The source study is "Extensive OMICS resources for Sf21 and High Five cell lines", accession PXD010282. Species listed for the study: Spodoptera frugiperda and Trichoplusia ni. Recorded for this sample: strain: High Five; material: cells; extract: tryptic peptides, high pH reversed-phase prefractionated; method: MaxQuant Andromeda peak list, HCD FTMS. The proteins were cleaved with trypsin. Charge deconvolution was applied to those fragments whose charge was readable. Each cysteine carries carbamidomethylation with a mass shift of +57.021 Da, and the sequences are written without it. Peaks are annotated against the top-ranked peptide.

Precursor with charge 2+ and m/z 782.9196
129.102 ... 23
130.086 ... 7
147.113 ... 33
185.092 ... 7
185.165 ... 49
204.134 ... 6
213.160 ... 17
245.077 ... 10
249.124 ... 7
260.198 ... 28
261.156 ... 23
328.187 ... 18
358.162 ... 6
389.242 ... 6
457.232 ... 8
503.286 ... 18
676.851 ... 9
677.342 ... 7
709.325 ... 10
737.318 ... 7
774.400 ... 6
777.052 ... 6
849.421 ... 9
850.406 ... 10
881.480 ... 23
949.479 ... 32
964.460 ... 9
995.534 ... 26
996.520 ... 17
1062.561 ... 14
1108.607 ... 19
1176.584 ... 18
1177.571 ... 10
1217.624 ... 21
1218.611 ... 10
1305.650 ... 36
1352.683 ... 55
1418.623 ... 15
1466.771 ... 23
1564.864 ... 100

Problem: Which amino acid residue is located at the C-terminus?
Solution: It is lysine (K).

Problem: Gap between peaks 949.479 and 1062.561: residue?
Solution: Observed difference: 113.082. Matching residue: leucine or isoleucine (L/I). Residue mass: 113.084.

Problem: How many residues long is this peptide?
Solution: 13 residues in total.

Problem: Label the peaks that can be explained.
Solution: [(129.102, "y1-H2O"), (130.086, "y1-NH3"), (147.113, "y1"), (185.165, "a2"), (213.160, "b2"), (245.077, "internal-DE"), (260.198, "y2"), (328.187, "b3"), (358.162, "internal-IDE"), (389.242, "y3"), (457.232, "b4"), (503.286, "y4"), (676.851, "y11++"), (774.400, "precursor-NH3++"), (881.480, "y7"), (949.479, "b8"), (995.534, "y8"), (1062.561, "b9"), (1108.607, "y9"), (1176.584, "b10"), (1305.650, "b11"), (1352.683, "y11")]

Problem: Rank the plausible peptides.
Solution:
#1 VIDELNHQINELK	0.99

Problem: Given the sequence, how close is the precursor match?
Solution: The computed m/z is 782.9201; the error is therefore -0.7 ppm.

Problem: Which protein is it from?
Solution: SFRICE_031227 (SFRICE_031227, A0A2H1X3N4, Spodoptera frugiperda), residues 294 to 306; it is shared, with other genes numbering 2.

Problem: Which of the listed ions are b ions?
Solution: b2, b3, b4, b8, b9, b10 and b11.